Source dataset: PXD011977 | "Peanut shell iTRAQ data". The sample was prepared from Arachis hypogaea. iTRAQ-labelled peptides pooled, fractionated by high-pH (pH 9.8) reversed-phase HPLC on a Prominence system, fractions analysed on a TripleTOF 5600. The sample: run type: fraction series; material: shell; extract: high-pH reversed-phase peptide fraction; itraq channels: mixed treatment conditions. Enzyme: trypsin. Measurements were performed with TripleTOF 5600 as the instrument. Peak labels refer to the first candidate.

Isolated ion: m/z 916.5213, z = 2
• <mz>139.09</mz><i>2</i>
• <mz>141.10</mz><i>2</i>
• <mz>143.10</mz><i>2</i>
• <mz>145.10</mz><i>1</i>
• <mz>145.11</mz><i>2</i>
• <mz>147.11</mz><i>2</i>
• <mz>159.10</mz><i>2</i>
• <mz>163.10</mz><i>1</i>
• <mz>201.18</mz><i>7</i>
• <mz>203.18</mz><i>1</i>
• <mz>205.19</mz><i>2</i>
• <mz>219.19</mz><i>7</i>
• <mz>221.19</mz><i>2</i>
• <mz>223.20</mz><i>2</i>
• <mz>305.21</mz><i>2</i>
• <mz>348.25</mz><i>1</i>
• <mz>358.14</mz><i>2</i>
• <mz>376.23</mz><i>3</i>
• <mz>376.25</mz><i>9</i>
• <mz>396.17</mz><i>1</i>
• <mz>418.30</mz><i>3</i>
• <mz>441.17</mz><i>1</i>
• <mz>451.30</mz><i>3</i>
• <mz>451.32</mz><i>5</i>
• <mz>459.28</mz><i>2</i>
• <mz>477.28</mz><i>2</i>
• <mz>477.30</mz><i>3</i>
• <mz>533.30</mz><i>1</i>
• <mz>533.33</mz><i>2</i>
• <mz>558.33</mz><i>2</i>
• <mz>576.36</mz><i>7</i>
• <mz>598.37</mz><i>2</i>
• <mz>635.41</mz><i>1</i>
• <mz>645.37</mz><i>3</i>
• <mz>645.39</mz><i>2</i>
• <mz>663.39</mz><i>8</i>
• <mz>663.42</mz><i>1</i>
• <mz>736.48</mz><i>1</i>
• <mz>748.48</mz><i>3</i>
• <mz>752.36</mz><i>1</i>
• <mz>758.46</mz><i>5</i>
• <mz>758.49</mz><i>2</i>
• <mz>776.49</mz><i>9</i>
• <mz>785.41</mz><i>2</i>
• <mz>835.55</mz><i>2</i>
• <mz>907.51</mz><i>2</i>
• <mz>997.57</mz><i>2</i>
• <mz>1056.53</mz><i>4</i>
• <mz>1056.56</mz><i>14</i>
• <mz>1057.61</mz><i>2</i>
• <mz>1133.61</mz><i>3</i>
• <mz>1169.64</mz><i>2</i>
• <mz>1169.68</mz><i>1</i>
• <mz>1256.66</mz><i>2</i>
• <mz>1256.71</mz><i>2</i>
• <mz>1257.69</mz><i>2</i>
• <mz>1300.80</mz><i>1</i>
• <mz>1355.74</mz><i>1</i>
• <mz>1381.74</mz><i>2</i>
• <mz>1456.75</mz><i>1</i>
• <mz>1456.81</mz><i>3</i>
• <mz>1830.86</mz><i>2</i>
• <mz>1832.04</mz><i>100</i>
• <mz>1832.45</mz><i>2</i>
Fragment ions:
- 1832.04: p
- 1056.56: y6
- 776.49: b5
- 376.25: b1
- 663.39: b4
- 576.36: b3
- 451.32: y1
- 758.46: b5-H2O
- 477.30: b2
- 1133.61: b8
- 748.48: a5
- 1456.81: y10
- 459.28: b2-H2O
- 305.21: cleaved tag
- 358.14: internal PME
- 1169.64: y7
- 907.51: p-H2O^2
- 1381.74: b10
- 645.39: b4-H2O
- 1355.74: y9
- 348.25: a1
Hits:
* (itraq8)-ATVSLPMETFK(itraq8) | 0.99
Mods: an iTRAQ 8-plex tag on the N-terminus and an iTRAQ 8-plex tag on K11; Chemical formula: C69[13C]14H138N18[15N]2O23S; Calculated monoisotopic mass: 1831.0375 Da; Error: -5.1 ppm; Bond coverage: 7 of 10; Protein's organism: Arachis hypogaea; Precursor neutral mass: 1831.028 Da